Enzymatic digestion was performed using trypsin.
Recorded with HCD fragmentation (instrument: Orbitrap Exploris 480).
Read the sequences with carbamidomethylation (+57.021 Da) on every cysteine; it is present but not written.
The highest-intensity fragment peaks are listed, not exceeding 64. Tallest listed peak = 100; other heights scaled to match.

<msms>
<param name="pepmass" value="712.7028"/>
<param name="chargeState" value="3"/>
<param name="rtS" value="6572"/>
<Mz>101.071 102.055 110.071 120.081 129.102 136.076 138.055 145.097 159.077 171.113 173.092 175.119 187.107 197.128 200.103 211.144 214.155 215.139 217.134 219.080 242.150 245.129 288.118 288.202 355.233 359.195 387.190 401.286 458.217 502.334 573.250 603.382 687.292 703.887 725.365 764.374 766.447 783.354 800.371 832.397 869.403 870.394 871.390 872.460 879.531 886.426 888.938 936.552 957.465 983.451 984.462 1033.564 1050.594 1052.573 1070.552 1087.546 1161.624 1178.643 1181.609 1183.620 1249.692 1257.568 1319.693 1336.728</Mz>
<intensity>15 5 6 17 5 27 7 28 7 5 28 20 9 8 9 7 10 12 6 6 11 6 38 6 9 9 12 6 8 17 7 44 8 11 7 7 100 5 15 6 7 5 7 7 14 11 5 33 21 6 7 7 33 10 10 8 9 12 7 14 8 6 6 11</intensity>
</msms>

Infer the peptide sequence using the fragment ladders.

For precursor m/z 712.7028 and charge 3+: neutral mass 2135.087 Da.

y series, C-terminal end first, starting from the mass of water plus a proton (19.018):
y1 175.119: +156.101 = R
y2 288.202: +113.083 = L/I
y3 401.286: +113.084 = L/I
y4 502.334: +101.048 = T
y5 603.382: +101.048 = T
y6 766.447: +163.065 = Y
y7 879.531: +113.084 = L/I
y8 936.552: +57.021 = G
y9 1050.594: +114.042 = N
y10 1178.643: +128.049 = Q
y11 1249.692: +71.049 = A
y12 1336.728: +87.036 = S
From the last y ion to the intact peptide (MH+): 799.37 = residues left unassigned

Beginning at a proton (1.007), read the b ions from the N-terminus:
b2 173.092: +172.085 = possibly A + T
b3 288.118: +115.026 = D
b4 387.190: +99.072 = V
b? 573.250: +186.060 = possibly W, or A + D, or E + G
b? 687.292: +114.042 = N
b? 800.371: +113.079 = L/I
b? 1257.568: +457.197 = residues left unassigned

From these steps alone: <gap 172.085>DV<gap 186.060>NLSAQNGLYTTLLR. I and L are not distinguished.

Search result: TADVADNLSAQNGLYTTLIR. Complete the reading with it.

Gap 172.085 -> TA (172.085)
Gap 186.060 -> AD (186.064)
The peptide's calculated mass is 2135.086 Da.

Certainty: confident
Interpreted peaks:
- immonium Q, 101.071
- immonium Y, 136.076
- a2, 145.097
- int(SA), 159.077
- int(VA), 171.113
- b2, 173.092
- y1, 175.119
- int(TL-H2O), 197.128
- int(AQ), 200.103
- int(TL), 215.139
- b3, 288.118
- y2, 288.202
- b4, 387.190
- y3, 401.286
- y4, 502.334
- b6, 573.250
- y5, 603.382
- b7, 687.292
- y6, 766.447
- b8-NH3, 783.354
- b8, 800.371
- b9-H2O, 869.403
- y7, 879.531
- y8, 936.552
- y9-NH3, 1033.564
- y9, 1050.594
- y10-NH3, 1161.624
- y10, 1178.643
- y11, 1249.692
- b13, 1257.568
- y12-NH3, 1319.693
- y12, 1336.728